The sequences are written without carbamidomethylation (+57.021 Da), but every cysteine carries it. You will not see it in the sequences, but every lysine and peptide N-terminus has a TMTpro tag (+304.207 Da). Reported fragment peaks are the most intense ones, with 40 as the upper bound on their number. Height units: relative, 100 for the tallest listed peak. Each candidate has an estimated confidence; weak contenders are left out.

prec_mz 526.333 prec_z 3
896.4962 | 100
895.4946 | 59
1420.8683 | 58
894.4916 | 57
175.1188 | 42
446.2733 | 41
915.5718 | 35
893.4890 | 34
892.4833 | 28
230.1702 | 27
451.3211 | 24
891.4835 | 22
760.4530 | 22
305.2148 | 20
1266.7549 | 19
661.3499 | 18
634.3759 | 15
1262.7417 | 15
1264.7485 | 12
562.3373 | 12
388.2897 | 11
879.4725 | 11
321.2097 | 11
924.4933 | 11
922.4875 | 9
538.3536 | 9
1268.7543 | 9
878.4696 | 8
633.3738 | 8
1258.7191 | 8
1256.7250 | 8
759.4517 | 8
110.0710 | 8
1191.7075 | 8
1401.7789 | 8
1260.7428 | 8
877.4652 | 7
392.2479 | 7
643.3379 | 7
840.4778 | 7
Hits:
* KTGGSSK: 0.90
Mods: only the fixed ones | Molecular formula: C50[13C]21H124N12[15N]6O20 | Calculated mass: 1575.9766 Da | Bonds covered: 3 of 6 | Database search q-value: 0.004 | Measured neutral mass: 1575.977 Da
Fragment ions: cleaved tag = 305.2148; y1 = 451.3211; y2 = 538.3536; y6 = 840.4778

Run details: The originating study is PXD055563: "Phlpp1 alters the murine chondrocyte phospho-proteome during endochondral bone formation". Source species: Mus musculus. Protease for the digest: trypsin. The peptides were measured on Orbitrap Fusion Lumos.